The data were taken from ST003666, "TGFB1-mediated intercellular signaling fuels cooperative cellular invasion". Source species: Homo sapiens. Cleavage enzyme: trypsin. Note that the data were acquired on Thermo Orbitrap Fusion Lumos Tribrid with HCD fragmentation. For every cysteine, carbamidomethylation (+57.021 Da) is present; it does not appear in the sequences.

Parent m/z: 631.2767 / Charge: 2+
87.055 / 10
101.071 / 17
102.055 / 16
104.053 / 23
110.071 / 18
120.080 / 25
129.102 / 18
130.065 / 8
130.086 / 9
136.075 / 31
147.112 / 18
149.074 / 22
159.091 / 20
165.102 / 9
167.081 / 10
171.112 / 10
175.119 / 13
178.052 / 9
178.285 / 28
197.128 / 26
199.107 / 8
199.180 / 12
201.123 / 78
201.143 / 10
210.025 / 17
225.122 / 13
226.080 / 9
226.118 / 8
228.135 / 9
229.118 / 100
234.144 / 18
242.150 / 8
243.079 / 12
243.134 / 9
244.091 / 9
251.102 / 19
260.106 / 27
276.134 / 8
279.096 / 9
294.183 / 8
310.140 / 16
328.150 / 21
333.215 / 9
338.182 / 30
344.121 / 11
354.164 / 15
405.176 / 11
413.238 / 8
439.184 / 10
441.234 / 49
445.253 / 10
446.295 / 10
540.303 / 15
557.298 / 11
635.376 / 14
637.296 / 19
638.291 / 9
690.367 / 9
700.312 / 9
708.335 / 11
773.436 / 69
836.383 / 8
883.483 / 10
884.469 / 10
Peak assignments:
- y1+, 175.119
- y2+, 338.182
- y5+, 637.296
- y6+, 708.335
- y7+, 836.383
- b2+, 279.096
- y5-H2O++, 310.140
- a2+, 251.102
- immonium Q, 101.071
- immonium F, 120.080
- immonium Y, 136.075
Hits: {"DYFQAPSDYR": "very likely"}
PTMs: none; Intensity explained: 18%; Cleavages seen: 6 of 9; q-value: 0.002; Termini: one end was not made by the enzyme